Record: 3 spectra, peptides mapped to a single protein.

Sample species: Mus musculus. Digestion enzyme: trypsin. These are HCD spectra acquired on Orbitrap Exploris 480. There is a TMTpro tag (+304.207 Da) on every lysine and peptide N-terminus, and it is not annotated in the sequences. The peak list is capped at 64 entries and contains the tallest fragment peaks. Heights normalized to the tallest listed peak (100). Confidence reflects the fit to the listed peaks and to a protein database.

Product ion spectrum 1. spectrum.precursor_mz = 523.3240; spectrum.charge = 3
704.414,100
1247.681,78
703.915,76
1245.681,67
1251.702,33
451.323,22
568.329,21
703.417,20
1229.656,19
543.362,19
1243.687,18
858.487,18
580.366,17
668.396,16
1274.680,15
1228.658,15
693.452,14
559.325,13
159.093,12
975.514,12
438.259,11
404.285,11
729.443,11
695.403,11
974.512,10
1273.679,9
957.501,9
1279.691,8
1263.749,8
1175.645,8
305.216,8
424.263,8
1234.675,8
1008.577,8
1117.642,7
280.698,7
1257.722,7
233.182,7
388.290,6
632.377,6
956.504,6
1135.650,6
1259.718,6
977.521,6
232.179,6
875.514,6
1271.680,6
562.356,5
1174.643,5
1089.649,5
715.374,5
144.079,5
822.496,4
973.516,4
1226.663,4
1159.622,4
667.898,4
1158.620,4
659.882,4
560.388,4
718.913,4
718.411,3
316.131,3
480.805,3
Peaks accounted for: 451.323 y1, 543.362 b2-NH3, 858.487 b4-NH3, 580.366 y2, 693.452 y3, 559.325 b6++, 159.093 immonium W, 438.259 b4++, 404.285 b1, 729.443 b3-NH3, 305.216 intact tag, 1008.577 y5, 1117.642 b6, 280.698 b2++, 875.514 b4, 562.356 y2-H2O, 1089.649 a6, 822.496 y4, 560.388 b2
Peptide call: VRWELEK
How sure: 0.99

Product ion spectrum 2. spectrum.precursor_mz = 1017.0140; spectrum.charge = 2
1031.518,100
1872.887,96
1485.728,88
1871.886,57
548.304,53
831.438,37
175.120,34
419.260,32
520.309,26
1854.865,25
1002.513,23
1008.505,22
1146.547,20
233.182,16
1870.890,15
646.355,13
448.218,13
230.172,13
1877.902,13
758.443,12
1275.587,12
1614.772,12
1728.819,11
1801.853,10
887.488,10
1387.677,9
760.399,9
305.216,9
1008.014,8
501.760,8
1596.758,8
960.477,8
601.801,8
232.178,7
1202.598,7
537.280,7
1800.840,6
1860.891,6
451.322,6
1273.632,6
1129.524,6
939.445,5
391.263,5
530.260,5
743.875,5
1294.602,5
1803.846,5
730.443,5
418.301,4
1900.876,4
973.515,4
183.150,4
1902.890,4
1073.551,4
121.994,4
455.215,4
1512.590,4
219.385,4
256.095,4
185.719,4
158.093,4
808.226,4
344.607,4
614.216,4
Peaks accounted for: 1031.518 y10, 1485.728 y14, 548.304 b2, 831.438 y8, 175.120 y1, 419.260 b1, 520.309 a2, 1002.513 b6, 1008.505 parent-NH3++, 1146.547 y11, 646.355 y6, 448.218 y4, 758.443 b4, 1275.587 y12, 1614.772 y15, 887.488 b5, 1387.677 b10, 760.399 y7, 305.216 intact tag, 1008.014 parent-H2O++, 1596.758 y15-H2O, 960.477 y9, 1202.598 b8, 1273.632 b9, 1129.524 y11-NH3, 391.263 a1, 530.260 y5-NH3, 730.443 a4, 1073.551 b7, 455.215 PLED internal, 158.093 y1-NH3
Peptide call: NEPLEDAEANVVGSER
How sure: 0.99

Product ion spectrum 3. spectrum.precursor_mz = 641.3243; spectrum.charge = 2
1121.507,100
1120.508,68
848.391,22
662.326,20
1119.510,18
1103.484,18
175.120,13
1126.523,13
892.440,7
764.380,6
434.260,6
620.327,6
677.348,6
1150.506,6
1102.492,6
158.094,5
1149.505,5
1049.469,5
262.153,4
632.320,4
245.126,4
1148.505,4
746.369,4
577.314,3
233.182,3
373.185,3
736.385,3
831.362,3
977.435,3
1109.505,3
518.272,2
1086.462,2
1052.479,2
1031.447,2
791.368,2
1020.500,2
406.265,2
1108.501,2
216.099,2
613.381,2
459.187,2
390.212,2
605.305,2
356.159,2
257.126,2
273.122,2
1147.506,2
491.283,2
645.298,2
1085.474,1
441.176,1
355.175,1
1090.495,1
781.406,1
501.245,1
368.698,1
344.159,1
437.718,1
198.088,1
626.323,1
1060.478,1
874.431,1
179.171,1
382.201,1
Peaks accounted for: 848.391 y8, 662.326 y6, 175.120 y1, 892.440 b6, 764.380 b5, 434.260 b1, 620.327 b3, 677.348 b4, 158.094 y1-NH3, 262.153 y2, 632.320 parent-H2O++, 245.126 y2-NH3, 746.369 b5-H2O, 373.185 y3-NH3, 736.385 a5, 831.362 y8-NH3, 518.272 y4, 791.368 y7, 1020.500 b7, 406.265 a1, 390.212 y3, 605.305 y5, 273.122 GSQ internal, 491.283 b2, 645.298 y6-NH3, 1090.495 b8-NH3, 501.245 y4-NH3, 344.159 SQQ internal, 874.431 b6-H2O
Peptide call: EGEGSQQSR
How sure: 0.99

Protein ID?
Neurabin-1 (Ppp1r9a, H3BJD6).

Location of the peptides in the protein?
EGEGSQQSR (47-55), NEPLEDAEANVVGSER (342-357), VRWELEK (710-716).

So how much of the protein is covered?
Covered residues: 32/1292 (2%).